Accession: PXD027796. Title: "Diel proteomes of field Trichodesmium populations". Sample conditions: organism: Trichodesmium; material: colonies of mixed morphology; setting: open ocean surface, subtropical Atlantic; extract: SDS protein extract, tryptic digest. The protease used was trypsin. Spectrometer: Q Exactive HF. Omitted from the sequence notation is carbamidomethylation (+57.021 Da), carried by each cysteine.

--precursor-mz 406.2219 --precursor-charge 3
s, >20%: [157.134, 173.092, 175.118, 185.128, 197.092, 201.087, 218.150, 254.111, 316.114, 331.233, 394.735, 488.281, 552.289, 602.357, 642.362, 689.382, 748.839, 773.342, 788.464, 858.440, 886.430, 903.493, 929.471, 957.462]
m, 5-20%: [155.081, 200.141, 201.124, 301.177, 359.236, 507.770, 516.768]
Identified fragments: 218.150 y2 | 331.233 y3 | 602.357 y5 | 788.464 y7 | 394.735 y7^2 | 903.493 y8 | 516.768 y9^2 | 552.289 y10^2 | 185.128 b2 | 886.430 b8 | 200.141 y2-H2O | 201.124 y2-NH3 | 507.770 y9-H2O^2 | 157.134 a2 | 173.092 int. AE-CO | 201.087 int. AE | 316.114 int. AED
Call: IAEDVSRDLAK
Assignment confidence: 99%
Chemical formula: C51H89N15O19; Calculated mass: 1215.6459 Da; Bonds covered: 7 of 10; Order taken from the database: V5-S6, R7-D8, A10-K11